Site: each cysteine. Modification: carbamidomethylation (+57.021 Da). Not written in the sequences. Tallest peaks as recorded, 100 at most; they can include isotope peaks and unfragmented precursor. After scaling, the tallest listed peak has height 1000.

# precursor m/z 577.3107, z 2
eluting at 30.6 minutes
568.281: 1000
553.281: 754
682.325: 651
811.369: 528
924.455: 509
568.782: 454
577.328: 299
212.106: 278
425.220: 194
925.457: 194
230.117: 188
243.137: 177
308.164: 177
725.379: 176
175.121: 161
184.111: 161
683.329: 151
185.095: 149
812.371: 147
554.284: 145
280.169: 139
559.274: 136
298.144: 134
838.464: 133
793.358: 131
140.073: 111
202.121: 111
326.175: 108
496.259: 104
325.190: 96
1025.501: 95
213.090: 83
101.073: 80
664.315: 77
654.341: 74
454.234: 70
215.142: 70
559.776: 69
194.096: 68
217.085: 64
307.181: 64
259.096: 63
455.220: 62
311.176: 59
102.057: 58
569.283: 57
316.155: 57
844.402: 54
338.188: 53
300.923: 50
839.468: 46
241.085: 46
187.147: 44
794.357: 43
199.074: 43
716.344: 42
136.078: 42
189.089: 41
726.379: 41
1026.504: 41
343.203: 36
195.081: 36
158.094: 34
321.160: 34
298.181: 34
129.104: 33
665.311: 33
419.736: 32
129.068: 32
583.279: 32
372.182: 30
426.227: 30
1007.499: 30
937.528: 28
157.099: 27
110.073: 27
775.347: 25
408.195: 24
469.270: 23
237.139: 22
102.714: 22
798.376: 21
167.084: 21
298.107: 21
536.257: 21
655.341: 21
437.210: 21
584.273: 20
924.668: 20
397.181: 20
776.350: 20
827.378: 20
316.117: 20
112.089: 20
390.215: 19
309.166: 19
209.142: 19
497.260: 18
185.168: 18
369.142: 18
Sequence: DTVLANEHVR 0.90
Mods: none
Elemental formula: C48H80N16O17
Calculated monoisotopic mass: 1152.5887 Da
Cleavages seen: 5 of 9
Neutral mass: 1152.607 Da
Residues whose order the peaks leave open: D1-T2, N6-V9
Peak labels: 175.121 y(1), 654.341 y(5), 725.379 y(6), 838.464 y(7), 419.736 y(7) 2+, 937.528 y(8), 469.270 y(8) 2+, 217.085 b(2), 316.155 b(3), 158.094 y(1)-NH3, 199.074 b(2)-H2O, 298.144 b(3)-H2O, 189.089 a(2), 102.057 imm. E, 110.073 imm. H, 112.089 imm. R-NH3, 655.341 y(5) isotope, 726.379 y(6) isotope, 839.468 y(7) isotope
Likely interfering peptide: QTLEEGASYR, 2+, precursor 577.29. Ions: 230.117 b(2), 338.188 y(2), 343.203 b(3), 425.220 y(3), 496.259 y(4), 553.281 y(5), 682.325 y(6), 811.369 y(7), 924.455 y(8), 1025.501 y(9)

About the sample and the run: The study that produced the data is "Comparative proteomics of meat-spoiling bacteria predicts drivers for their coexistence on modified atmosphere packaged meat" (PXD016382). Conditions of this sample: material: bacterial cells; medium: meat simulation medium; time: exponential growth phase. For digestion, trypsin was used. The measurements used Q Exactive HF-X as the mass spectrometer and HCD for fragmentation.